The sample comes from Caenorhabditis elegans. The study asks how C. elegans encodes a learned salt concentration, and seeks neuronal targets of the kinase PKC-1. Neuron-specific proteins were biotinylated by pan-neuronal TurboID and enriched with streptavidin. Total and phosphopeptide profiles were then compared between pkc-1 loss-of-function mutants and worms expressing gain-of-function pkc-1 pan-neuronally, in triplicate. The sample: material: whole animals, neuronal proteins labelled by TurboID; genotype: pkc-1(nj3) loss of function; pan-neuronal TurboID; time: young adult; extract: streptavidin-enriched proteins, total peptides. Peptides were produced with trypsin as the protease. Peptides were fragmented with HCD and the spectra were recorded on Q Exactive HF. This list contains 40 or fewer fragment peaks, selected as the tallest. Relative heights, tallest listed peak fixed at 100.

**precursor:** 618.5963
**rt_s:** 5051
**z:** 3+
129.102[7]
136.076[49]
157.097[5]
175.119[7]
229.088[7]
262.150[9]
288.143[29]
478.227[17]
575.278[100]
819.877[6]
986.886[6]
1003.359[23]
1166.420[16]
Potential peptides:
1) EHFDTEEDYIPSESR: 0.90
Calculated mass: 1852.7752 Da
Precursor error: -4.4 ppm
Intensity explained: 89%
Annotation: 136.076 -> Imm-Y | 175.119 -> y1 | 262.150 -> y2 | 288.143 -> y5 2+ | 478.227 -> y4 | 575.278 -> y5 | 1003.359 -> b8 | 1166.420 -> b9